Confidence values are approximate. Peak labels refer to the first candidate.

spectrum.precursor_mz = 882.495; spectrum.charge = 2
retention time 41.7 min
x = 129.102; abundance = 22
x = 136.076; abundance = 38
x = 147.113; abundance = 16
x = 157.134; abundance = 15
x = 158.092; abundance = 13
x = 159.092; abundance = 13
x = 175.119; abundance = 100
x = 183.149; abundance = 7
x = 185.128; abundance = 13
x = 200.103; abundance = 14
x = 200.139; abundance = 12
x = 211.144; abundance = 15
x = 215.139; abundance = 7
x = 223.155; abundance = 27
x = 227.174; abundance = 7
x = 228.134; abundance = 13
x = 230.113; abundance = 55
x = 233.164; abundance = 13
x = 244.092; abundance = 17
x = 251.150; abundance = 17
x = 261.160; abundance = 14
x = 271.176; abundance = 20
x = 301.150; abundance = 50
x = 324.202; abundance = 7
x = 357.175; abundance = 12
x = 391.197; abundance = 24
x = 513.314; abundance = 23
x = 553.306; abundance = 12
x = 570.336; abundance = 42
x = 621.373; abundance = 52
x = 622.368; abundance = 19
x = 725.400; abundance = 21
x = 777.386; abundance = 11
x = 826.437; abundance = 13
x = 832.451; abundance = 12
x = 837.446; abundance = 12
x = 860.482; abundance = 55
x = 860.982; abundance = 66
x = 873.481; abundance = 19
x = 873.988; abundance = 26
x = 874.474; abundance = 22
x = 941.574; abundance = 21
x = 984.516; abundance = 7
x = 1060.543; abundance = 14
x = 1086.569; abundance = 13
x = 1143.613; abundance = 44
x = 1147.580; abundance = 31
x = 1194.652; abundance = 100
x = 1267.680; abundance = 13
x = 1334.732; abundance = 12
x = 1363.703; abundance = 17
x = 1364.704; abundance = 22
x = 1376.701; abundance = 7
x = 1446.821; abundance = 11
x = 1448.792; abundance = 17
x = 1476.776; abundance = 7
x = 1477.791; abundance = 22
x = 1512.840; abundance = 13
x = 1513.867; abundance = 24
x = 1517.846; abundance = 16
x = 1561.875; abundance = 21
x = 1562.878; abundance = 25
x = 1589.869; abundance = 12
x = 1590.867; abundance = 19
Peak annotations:
y(1) +R 175.119
y(5) 621.373
y(7) +SE 837.446
y(8) +F 984.516
y(10) +PI 1194.652
b(2) +TQ 230.113
b(3) +A 301.150
b(5) +LR 570.336
b(10) 1143.613
b(12) +YG 1363.703
b(13) +L 1476.776
b(14) +I 1589.869
y(1)-NH3 158.092
y(2)-NH3 271.176
y(12)-NH3 1446.821
y(13)-NH3 1517.846
b(5)-NH3 553.306
a(13) 1448.792
a(14) 1561.875
precursor-H2O++ 873.481
precursor-NH3++ 873.988
int. AL-CO 157.134
int. PI-CO 183.149
int. AL 185.128
int. QA 200.103
int. PI 211.144
int. LI 227.174
int. IF-CO 233.164
int. IF 261.160
imm Y 136.076
b(12) 13C 1364.704
a(14) 13C 1562.878
b(14) 13C 1590.867
Match: TQALRPIFSEYGLIR (prob. 0.99)
Modifications: none; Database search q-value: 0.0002; Residues whose order the peaks leave open: T1-Q2, L4-R5, P6-I7, S9-E10, Y11-G12

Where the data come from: Proteins were subjected to digestion with trypsin. The spectra were recorded on Q Exactive.